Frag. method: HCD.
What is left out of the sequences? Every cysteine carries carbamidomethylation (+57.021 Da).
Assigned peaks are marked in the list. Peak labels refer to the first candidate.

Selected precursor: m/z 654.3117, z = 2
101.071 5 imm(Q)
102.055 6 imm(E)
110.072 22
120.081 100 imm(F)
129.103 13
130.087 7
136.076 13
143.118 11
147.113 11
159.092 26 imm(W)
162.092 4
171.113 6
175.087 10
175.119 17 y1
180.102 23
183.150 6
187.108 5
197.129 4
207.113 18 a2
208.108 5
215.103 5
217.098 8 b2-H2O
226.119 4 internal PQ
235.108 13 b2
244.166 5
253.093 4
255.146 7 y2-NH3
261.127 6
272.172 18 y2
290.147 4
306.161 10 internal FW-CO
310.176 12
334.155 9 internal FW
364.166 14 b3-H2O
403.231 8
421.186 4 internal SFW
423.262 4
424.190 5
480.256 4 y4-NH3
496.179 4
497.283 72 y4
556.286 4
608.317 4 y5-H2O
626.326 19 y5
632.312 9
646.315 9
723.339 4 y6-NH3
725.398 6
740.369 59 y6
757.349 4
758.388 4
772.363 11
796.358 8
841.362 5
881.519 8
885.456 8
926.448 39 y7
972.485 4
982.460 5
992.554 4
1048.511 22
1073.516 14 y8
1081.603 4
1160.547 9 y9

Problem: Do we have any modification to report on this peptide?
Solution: No modifications to list.

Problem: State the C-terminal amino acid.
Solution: R (arginine).

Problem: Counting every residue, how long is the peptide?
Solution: Peptide length = 10 residues.

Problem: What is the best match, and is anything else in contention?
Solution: {"FSFWNEPQPR": "99%"}